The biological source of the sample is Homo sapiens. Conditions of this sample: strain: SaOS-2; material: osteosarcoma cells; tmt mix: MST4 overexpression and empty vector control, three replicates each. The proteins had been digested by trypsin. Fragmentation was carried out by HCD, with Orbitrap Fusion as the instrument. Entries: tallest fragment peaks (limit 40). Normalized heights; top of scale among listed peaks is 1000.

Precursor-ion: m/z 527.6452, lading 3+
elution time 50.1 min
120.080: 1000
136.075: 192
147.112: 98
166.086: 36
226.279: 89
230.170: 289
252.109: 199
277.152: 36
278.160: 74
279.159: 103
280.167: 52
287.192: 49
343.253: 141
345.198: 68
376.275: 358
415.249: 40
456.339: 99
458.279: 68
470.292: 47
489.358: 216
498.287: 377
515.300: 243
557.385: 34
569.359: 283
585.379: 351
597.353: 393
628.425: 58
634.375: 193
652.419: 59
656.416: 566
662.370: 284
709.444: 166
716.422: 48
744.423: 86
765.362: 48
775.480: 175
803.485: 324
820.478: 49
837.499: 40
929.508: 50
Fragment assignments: 120.080 imm. F, 597.353 b4, 498.287 b3, 376.275 y1, 230.170 whole tag, 569.359 a4, 489.358 y2, 136.075 imm. Y, 709.444 y4, 744.423 b5, 652.419 y3, 929.508 b7, 287.192 b1, 820.478 y5-NH3, 716.422 a5, 470.292 a3, 837.499 y5, 277.152 internal-YL
Leading candidate: [TMT6plex]-GPNVFQGYLK[TMT6plex] [99%]
Mods: a TMT 6/10/11-plex tag on the N-terminus and a TMT 6/10/11-plex tag on K10 | Share of listed intensity explained: 53% | Cleavages seen: 8 of 9 | Source protein: Long-chain-fatty-acid--CoA ligase 1 (ACSL1, P33121) | Position in protein: 512-521 | Organism: Homo sapiens | Neutral mass: 1579.914 Da | Stretches of unproven order: P2-N3